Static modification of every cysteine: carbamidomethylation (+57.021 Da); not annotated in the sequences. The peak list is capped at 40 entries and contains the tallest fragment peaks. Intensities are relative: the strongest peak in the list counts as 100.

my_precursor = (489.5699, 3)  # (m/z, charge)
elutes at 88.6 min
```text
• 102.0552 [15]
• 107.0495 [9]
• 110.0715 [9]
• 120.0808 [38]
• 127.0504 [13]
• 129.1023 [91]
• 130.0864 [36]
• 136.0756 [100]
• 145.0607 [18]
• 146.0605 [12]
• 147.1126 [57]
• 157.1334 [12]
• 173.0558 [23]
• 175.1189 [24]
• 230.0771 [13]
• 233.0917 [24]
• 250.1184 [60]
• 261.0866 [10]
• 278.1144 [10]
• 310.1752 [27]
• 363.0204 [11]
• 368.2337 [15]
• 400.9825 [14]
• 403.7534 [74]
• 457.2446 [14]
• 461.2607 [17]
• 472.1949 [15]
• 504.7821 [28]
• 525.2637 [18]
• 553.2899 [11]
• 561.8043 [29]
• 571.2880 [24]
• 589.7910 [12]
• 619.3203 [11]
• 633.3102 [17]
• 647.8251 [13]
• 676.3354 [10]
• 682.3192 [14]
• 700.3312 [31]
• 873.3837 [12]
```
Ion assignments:
mz,ion
175.12,y1
368.23,y6(2+)
403.75,y7(2+)
504.78,y9(2+)
561.80,y10(2+)
619.32,y11(2+)
647.83,y12(2+)
676.34,y13(2+)
173.06,b2
230.08,b3
553.29,y10-17(2+)
145.06,a2
Best match: N(deam)GGDNSDAPIPRPR (high, 99%)
Mods: deamidation on N1; Calculated mass: 1465.6910 Da; Mass error: -2.1 ppm; Share of listed intensity explained: 27%; Protein match: Uncharacterized protein (TRIADDRAFT_58711, B3S3G3); Position in protein: 577-590; Measured neutral mass: 1465.688 Da; Stretches of unproven order: S6-D7, P9-P13

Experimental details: Organism: Trichoplax sp. H2. Sample conditions: material: whole animals. Proteins were subjected to digestion with trypsin. Acquisition details: instrument Q Exactive, fragmentation HCD.